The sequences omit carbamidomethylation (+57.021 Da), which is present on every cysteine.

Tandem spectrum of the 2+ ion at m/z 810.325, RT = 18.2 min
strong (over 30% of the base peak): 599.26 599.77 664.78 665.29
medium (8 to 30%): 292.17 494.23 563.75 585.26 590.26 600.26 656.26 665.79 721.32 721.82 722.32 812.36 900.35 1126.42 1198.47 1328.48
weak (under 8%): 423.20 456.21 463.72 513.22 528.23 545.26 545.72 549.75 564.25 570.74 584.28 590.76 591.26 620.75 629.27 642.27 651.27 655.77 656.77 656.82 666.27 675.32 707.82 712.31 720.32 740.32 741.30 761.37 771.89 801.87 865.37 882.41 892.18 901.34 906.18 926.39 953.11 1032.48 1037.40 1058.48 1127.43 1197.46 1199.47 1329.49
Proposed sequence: TAACAQHCPEAMIC, 0.90
Chemical formula: C63H102N20O22S4
Share of listed intensity explained: 48%
From protein: Malate dehydrogenase, mitochondrial (MDH2, P40926)
Observed mass: 1618.635 Da
Termini: one end was not made by the enzyme
Order not fixed by the main ion series: T1-H7, P9-E10
Identified fragments: 292.17 -> y2; 423.20 -> y3; 494.23 -> y4; 563.75 -> b10^2; 585.26 -> b6-18; 590.26 -> b11-18^2; 599.26 -> b11^2; 664.78 -> b12^2; 720.32 -> y6; 721.32 -> b13^2; 740.32 -> b7; 882.41 -> b8-18; 900.35 -> b8; 1126.42 -> b10; 1197.46 -> b11; 1198.47 -> y10-18; 1328.48 -> b12; 1329.49 -> b12 13C

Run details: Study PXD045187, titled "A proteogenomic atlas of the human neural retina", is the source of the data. The biological source of the sample is Homo sapiens. Retina homogenised, reduced/alkylated, in-solution digestion with trypsin, chymotrypsin or LysC+AspN; Evosep One C18 (30 samples/day), timsTOF Pro 2, positive mode dda-PASEF. The sample: material: neural retina; clinical group: healthy (no visual impairment). The peptides come from proteins digested with chymotrypsin. Mass spectrometer: timsTOF Pro 2. Fragment m/z values are accurate only to about 0.5.